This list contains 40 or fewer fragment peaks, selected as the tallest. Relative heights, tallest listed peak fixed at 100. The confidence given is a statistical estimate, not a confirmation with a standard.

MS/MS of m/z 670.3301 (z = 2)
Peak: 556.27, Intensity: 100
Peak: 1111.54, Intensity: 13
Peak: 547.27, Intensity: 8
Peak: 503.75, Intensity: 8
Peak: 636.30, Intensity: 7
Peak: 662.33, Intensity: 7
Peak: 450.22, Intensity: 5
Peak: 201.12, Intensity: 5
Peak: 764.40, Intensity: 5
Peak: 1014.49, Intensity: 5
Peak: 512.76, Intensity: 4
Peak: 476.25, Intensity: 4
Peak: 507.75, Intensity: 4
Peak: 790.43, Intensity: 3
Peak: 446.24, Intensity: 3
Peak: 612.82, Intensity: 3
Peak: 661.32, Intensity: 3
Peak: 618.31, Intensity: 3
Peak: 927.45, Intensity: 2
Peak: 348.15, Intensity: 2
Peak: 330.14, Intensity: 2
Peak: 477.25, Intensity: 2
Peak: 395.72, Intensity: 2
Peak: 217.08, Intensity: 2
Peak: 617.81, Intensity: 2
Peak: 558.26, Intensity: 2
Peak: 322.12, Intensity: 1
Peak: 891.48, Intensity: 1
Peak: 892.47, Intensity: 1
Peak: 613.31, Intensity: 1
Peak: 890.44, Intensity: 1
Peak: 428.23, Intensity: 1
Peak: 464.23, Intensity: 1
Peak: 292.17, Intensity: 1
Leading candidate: DIPSYKWKTDS (0.99)
Chemical formula: C61H90N14O20
Calculated monoisotopic mass: 1338.6456 Da
Mass error: +0.0 ppm
Explained intensity: 87%
Backbone bonds with an ion: 9 of 10
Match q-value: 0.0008
Protein match: CUB and zona pellucida-like domain-containing protein 1 (Cuzd1, P70412)
Residues: 523-533
Assignments: 322.12 = y3; 450.22 = y4; 636.30 = y5; 764.40 = y6; 927.45 = y7; 464.23 = y7++; 1014.49 = y8; 507.75 = y8++; 1111.54 = y9; 556.27 = y9++; 612.82 = y10++; 890.44 = b7; 617.81 = b10++; 547.27 = y9-H2O++; 558.26 = b5-H2O; 201.12 = a2; 661.32 = prec-H2O++; 217.08 = internal-TD; 330.14 = internal-PSY-H2O; 348.15 = internal-PSY; 476.25 = internal-PSYK; 662.33 = internal-PSYKW; 790.43 = internal-PSYKWK

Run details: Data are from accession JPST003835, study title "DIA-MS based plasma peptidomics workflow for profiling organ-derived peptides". Organism of origin: Mus musculus. Recorded for this sample: material: pancreas; extract: endogenous peptide extract. Which protease was used? None; the peptides were measured undigested. Instrument = timsTOF HT.